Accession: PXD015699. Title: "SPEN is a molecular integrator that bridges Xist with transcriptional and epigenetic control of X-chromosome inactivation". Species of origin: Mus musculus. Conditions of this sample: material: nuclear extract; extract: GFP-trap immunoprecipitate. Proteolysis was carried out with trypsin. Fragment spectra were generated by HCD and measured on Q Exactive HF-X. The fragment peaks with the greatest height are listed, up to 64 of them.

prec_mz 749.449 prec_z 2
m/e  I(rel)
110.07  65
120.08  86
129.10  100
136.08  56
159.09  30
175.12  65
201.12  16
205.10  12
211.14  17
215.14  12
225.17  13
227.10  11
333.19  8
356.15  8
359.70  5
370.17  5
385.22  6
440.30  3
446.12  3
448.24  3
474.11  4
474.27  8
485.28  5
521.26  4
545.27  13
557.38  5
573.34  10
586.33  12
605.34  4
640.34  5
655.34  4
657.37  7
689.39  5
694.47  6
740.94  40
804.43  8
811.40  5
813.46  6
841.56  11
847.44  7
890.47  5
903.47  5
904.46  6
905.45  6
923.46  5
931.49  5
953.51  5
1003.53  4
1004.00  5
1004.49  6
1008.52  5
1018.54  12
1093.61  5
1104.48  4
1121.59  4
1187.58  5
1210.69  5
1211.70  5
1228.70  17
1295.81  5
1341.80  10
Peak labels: 120.08 = imm. F, 175.12 = y1, 370.17 = internal PSAN, 385.22 = y3-NH3, 640.34 = y6-NH3, 657.37 = y6, 694.47 = b6, 740.94 = prec-NH3++, 804.43 = y7, 1210.69 = b11, 1211.70 = y11-NH3, 1228.70 = y11, 1341.80 = y12
Best match: RLPLTLFPSANLR, probability 99%
Modified residues: none
Chemical formula: C69H116N20O17
Bond coverage: 6 of 12
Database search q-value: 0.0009
Species: Mus musculus
Observed mass: 1496.883 Da